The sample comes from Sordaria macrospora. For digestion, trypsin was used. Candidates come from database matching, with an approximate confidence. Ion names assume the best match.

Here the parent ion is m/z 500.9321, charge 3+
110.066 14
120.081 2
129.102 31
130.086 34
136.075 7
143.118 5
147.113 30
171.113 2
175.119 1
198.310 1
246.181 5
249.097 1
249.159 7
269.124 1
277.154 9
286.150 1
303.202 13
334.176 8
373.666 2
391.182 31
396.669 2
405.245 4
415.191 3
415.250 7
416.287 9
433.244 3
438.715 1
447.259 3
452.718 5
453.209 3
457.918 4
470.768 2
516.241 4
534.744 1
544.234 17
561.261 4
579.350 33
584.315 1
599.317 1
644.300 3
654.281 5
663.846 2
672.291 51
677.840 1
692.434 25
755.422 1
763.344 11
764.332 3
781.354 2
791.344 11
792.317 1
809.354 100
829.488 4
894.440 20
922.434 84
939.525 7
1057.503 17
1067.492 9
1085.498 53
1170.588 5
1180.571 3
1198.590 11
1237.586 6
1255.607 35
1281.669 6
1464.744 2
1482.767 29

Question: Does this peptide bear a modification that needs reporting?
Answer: No modifications to list.

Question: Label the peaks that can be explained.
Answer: 147.11 [y1]; 246.18 [y2]; 303.20 [y3]; 416.29 [y4]; 579.35 [y5]; 692.43 [y6]; 829.49 [y7]; 415.25 [y7++]; 457.92 [y11+++]; 286.15 [b2]; 415.19 [b3]; 544.23 [b4]; 672.29 [b5]; 809.35 [b6]; 922.43 [b7]; 1085.50 [b8]; 1198.59 [b9]; 1255.61 [b10]; 677.84 [b11++]; 129.10 [y1-H2O]; 130.09 [y1-NH3]; 470.77 [y8-NH3++]; 599.32 [y10-H2O++]; 269.12 [b2-NH3]; 654.28 [b5-H2O]; 791.34 [b6-H2O]; 792.32 [b6-NH3]; 396.67 [b6-NH3++]; 452.72 [b7-H2O++]; 453.21 [b7-NH3++]; 1067.49 [b8-H2O]; 534.74 [b8-NH3++]; 1180.57 [b9-H2O]; 1237.59 [b10-H2O]; 516.24 [a4]; 644.30 [a5]; 781.35 [a6]; 894.44 [a7]; 1057.50 [a8]; 1170.59 [a9]; 143.12 [int IG-CO]; 171.11 [int IG]; 249.16 [int LY-CO]; 277.15 [int LY]; 334.18 [int YIG]; 433.24 [int YIGV]; 447.26 [int LYIG]; 136.08 [imm. Y]

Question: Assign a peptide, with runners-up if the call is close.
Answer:
1) EREEQHLYIGVK: 99%